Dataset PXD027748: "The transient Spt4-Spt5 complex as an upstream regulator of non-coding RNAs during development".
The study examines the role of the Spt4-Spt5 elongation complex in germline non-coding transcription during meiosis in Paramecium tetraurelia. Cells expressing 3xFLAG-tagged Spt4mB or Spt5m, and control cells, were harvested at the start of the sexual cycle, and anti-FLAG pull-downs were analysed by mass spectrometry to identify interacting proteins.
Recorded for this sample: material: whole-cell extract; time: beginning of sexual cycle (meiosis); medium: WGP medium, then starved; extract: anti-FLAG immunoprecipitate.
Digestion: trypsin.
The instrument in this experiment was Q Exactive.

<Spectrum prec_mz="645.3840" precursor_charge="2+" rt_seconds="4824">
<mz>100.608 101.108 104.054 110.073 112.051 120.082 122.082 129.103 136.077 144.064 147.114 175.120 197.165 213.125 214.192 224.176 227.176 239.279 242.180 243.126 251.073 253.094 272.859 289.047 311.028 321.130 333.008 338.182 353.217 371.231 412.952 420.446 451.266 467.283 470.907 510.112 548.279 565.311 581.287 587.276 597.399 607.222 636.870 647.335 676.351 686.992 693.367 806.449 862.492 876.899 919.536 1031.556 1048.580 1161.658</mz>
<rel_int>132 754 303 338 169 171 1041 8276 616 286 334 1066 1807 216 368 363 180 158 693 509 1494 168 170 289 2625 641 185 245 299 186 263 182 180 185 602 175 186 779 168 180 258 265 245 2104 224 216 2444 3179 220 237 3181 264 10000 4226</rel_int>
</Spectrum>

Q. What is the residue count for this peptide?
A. Number of residues: 10.

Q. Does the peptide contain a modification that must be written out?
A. No reportable modification.

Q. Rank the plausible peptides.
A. KIELIQNLYR - 99%

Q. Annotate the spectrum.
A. a1 = 101.108, Y immonium = 136.077, y1 = 175.120, a2 = 214.192, b2-H2O = 224.176, internal LI = 227.176, y2 = 338.182, b3-H2O = 353.217, b3 = 371.231, y3 = 451.266, b4-NH3 = 467.283, y4-NH3 = 548.279, y4 = 565.311, b5 = 597.399, parent-NH3++ = 636.870, y5-NH3 = 676.351, y5 = 693.367, y6 = 806.449, y7 = 919.536, y8-NH3 = 1031.556, y8 = 1048.580, y9 = 1161.658

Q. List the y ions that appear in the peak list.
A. y1, y2, y3, y4, y5, y6, y7, y8 and y9.

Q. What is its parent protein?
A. 60S ribosomal protein L36 (GSPATT00001551001, A0CX31), residues 91 to 100.